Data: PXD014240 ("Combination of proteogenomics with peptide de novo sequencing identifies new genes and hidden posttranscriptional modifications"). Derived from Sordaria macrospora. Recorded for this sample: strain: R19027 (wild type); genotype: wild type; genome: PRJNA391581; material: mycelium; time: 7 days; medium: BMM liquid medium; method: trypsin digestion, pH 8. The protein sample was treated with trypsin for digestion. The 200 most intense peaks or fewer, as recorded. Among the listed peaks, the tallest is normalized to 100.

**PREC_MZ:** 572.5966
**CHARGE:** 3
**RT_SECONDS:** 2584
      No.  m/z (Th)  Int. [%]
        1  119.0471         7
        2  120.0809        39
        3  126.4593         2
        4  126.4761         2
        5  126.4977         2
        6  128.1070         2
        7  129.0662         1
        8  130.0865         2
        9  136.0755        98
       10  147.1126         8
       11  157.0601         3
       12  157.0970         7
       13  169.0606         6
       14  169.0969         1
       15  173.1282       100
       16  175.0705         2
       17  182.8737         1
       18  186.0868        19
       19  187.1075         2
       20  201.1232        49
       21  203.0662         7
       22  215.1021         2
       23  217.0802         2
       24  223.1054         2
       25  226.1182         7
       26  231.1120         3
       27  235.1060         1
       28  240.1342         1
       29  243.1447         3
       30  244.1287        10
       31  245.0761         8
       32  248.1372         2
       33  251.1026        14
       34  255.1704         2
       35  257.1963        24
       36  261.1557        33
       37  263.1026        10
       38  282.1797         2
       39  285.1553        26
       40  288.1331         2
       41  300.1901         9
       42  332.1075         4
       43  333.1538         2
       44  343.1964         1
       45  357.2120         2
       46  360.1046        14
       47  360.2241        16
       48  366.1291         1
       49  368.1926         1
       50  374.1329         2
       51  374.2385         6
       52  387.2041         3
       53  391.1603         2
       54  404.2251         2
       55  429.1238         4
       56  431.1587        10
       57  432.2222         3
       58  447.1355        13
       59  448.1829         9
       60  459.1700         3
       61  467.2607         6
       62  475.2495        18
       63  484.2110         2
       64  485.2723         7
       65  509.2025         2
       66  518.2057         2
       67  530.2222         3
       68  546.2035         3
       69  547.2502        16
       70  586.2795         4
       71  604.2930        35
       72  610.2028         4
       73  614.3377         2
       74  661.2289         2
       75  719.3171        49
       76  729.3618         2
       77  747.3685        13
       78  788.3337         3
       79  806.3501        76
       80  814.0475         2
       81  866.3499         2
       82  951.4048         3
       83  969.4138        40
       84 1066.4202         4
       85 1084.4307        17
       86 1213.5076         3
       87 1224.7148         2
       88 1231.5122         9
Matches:
- TVVGQFDYSDEDVNK	99%
Molecular formula: C74H110N18O29; Theoretical neutral mass: 1714.7686 Da; Error: -0.4 ppm; Backbone bonds with an ion: 13 of 14; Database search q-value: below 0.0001; Protein match: glucokinase (SMACR_01265, A0A8S8ZXR2); Protein positions: 210-224; Neutral mass: 1714.768 Da
Annotated peaks:
* 120.0809 = immonium F
* 130.0865 = y1-NH3
* 136.0755 = immonium Y
* 147.1126 = y1
* 157.0970 = internal VG
* 173.1282 = a2
* 175.0705 = internal SD-CO
* 186.0868 = internal GQ
* 187.1075 = internal DV-CO
* 201.1232 = b2
* 203.0662 = internal SD
* 215.1021 = internal DV
* 217.0802 = internal DE-CO
* 223.1054 = internal YS-CO
* 235.1060 = internal FD-CO
* 243.1447 = y2-H2O
* 244.1287 = y2-NH3
* 245.0761 = internal DE
* 251.1026 = internal YS
* 261.1557 = y2
* 263.1026 = internal FD
* 282.1797 = b3-H2O
* 285.1553 = internal VGQ
* 300.1901 = b3
* 332.1075 = internal SDE
* 333.1538 = internal GQF
* 343.1964 = y3-NH3
* 357.2120 = b4
* 360.1046 = internal DED
* 360.2241 = y3
* 366.1291 = internal DYS
* 391.1603 = internal QFD
* 432.2222 = internal VGQF
* 447.1355 = internal SDED
* 448.1829 = internal GQFD
* 459.1700 = internal DEDV
* 467.2607 = b5-H2O
* 475.2495 = y4
* 485.2723 = b5
* 586.2795 = y5-H2O
* 604.2930 = y5
* 614.3377 = b6-H2O
* 719.3171 = y6
* 729.3618 = b7-H2O
* 747.3685 = b7
* 788.3337 = y7-H2O
* 806.3501 = y7
* 951.4048 = y8-H2O
* 969.4138 = y8
* 1066.4202 = y9-H2O
* 1084.4307 = y9
* 1213.5076 = y10-H2O
* 1231.5122 = y10